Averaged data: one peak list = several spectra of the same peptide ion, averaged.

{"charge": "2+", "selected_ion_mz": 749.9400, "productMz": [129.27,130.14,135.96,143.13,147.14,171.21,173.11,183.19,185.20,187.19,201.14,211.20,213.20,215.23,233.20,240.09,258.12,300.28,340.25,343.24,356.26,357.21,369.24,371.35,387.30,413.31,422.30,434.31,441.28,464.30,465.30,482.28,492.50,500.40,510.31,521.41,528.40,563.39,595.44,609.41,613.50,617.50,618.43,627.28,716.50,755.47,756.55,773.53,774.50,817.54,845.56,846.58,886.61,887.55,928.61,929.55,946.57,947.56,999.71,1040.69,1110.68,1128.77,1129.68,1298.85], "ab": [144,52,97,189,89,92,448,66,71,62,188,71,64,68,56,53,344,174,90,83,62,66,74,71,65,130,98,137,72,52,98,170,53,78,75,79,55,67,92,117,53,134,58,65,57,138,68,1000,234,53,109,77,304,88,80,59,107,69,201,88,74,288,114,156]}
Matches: {"SIGIELIPLETSVK": "confident"}
Molecular formula: C68H119N15O22; Theoretical neutral mass: 1497.8654 Da
What each peak is:
y_1-H2O: 129.27
y_1: 147.14
a_2: 173.11
b_2-H2O: 183.19
b_2: 201.14
b_3-H2O: 240.09
b_3: 258.12
a_4: 343.24
b_4: 371.35
y_7++: 387.30
y_4: 434.31
b_5-H2O: 482.28
b_5: 500.40
y_5: 563.39
b_6-H2O: 595.44
b_6: 613.50
y_7-H2O: 755.47
y_7: 773.53
y_7 iso1: 774.50
y_8: 886.61
y_8 iso1: 887.55
y_9: 999.71
y_10-H2O: 1110.68
y_10: 1128.77
y_10 iso1: 1129.68
y_12: 1298.85

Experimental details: The sample originates from Zea mays. The technique used to fragment the peptides was HCD. Fragment masses are of low resolution, good to about 0.5 m/z.